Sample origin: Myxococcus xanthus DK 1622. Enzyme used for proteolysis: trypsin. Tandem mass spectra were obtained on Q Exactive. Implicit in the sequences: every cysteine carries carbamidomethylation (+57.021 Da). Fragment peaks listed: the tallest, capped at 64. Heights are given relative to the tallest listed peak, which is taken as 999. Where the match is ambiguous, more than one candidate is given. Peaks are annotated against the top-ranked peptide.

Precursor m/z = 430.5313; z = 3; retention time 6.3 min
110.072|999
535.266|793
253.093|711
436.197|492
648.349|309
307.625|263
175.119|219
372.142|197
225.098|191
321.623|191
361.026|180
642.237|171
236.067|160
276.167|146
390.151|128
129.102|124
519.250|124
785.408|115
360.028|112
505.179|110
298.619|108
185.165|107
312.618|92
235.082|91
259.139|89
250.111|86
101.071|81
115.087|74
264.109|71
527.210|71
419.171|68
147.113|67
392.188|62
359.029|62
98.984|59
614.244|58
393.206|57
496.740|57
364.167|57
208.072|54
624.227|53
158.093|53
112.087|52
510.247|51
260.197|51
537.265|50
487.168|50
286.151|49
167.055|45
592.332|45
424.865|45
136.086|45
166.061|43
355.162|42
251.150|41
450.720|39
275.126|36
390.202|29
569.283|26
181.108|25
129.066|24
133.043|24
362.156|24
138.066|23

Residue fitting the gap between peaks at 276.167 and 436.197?
Gap 160.030: cysteine (C) with carbamidomethylation, residue mass 160.031.

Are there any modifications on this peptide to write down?
Modifications to report: none.

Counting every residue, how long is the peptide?
Its length is 10 residues.

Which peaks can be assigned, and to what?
{"y1 +R": 175.119, "y2 +T": 276.167, "y3 +C": 436.197, "y4 +V": 535.266, "y5 +L": 648.349, "y6 +H": 785.408, "y6++": 393.206, "y7++ +D": 450.720, "y8++ +H": 519.250, "y9+++ +H": 392.188, "b2 +DH": 253.093, "b3 +H": 390.151, "b4 +D": 505.179, "b5 +H": 642.237, "b5++": 321.623, "y1-NH3": 158.093, "y2-NH3": 259.139, "y3-NH3": 419.171, "y8-H2O++": 510.247, "b2-H2O": 235.082, "b3-H2O": 372.142, "b4-H2O": 487.168, "b5-H2O": 624.227, "b5-H2O++": 312.618, "a2": 225.098, "a3": 362.156, "a5": 614.244, "int(HL)": 251.150, "int(HH)": 275.126, "int(HHDH)": 527.210, "imm(H)": 110.072, "imm(R-NH3)": 112.087, "imm(C(cam))": 133.043}

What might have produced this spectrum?
DHHDHLVCTR, 0.99